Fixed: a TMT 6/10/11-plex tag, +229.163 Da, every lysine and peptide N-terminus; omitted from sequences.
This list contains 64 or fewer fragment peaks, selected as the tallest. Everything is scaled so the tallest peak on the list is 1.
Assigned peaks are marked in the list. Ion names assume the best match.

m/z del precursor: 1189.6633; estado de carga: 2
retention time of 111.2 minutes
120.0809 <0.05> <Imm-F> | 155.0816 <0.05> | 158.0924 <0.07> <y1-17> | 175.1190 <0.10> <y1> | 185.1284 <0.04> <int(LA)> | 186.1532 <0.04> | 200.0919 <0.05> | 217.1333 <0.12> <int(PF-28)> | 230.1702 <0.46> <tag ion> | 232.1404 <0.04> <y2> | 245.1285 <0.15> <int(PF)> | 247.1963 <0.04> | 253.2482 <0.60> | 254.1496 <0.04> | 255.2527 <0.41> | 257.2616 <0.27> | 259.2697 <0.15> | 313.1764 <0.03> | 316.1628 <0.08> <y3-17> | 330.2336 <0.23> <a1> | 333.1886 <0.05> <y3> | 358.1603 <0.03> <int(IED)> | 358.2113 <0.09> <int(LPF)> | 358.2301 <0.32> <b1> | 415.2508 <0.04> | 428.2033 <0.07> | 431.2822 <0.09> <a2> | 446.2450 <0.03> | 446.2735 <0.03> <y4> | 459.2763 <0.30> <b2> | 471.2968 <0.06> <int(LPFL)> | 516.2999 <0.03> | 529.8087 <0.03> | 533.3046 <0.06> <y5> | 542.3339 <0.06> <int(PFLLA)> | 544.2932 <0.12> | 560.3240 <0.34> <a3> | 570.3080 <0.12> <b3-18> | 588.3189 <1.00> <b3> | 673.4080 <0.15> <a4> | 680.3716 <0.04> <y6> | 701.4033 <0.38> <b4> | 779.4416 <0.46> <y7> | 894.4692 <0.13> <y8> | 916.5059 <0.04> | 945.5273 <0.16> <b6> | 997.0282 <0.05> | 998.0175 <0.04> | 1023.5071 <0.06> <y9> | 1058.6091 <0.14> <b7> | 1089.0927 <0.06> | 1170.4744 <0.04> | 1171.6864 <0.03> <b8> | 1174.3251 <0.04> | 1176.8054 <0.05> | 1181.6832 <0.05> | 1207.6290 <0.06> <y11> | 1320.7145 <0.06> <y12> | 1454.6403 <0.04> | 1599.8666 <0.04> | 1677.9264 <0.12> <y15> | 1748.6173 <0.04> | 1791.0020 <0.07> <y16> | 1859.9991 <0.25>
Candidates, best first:
#1 QTELPFLLAIEDVFSITGR | very high
Modifications: only the fixed ones
Precursor mass error: +1.0 ppm
Bond coverage: 16 of 18
From protein: Elongation factor Tu (KIW84_053455, A0A9D4WT90)
Location: 295-313
Protein's organism: Pisum sativum
Neutral mass: 2377.312 Da

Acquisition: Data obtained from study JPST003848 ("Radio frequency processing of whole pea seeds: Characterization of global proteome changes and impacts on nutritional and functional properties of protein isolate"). The biological material was derived from Lathyrus oleraceus subsp. oleraceus. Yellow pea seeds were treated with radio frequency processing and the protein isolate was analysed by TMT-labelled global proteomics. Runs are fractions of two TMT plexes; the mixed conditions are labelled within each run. The proteins had been digested by trypsin. Note that the instrument was Q Exactive.